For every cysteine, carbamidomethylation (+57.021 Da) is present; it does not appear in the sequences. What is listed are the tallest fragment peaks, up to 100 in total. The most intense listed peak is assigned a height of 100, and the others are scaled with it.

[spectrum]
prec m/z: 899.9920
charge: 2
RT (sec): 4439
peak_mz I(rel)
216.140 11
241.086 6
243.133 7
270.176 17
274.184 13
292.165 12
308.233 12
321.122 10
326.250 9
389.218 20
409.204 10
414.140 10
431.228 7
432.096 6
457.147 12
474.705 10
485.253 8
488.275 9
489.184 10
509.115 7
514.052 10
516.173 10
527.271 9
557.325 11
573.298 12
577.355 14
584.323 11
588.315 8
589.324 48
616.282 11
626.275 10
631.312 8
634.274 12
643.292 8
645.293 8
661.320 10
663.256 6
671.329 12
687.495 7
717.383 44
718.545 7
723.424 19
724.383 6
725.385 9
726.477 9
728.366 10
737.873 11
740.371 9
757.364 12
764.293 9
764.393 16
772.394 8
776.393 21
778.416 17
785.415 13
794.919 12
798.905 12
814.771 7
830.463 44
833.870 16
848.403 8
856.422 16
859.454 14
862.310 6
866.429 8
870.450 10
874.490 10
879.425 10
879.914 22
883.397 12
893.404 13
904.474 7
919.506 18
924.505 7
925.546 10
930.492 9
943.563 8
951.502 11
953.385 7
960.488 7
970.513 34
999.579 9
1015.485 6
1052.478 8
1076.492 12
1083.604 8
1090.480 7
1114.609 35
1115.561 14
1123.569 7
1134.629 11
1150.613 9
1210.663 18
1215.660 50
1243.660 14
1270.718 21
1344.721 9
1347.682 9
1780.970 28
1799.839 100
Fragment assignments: 274.18 y2 | 308.23 b3-H2O | 326.25 b3 | 389.22 y3 | 485.25 int(IIEE) | 488.28 y4 | 584.32 b5 | 589.32 y5 | 717.38 y6 | 724.38 b7-H2O | 728.37 y13-H2O 2+ | 785.42 y14-NH3 2+ | 830.46 y7 | 856.42 b8 | 925.55 y8-H2O | 943.56 y8 | 951.50 b9-H2O | 1114.61 y10 | 1210.66 b11 | 1215.66 y11 | 1344.72 y12
Likeliest peptide: VIIEETGNLIQTVDVR
Reliability: near certain
Mods: none
Calculated monoisotopic mass: 1797.9836 Da
Intensity explained: 30%
Bonds covered: 11 of 15
From protein: RNA polymerase II-associated protein 3 (RPAP3, A0AAA9SL80)
Organism: Bos taurus
Order taken from the database: V1-I3, G7-N8, V15-R16

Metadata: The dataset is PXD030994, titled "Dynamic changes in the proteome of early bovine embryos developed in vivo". The sample comes from Bos taurus. The study follows proteome changes across preimplantation development of bovine embryos produced in vivo in superovulated, inseminated donor cows. Pools of embryos at successive stages (8-12 cell, morula, compact morula, blastocyst in these runs) were compared by label-free spectral counting, with pairwise comparisons between consecutive stages. The digesting enzyme was trypsin. Tandem mass spectra were obtained on timsTOF Pro.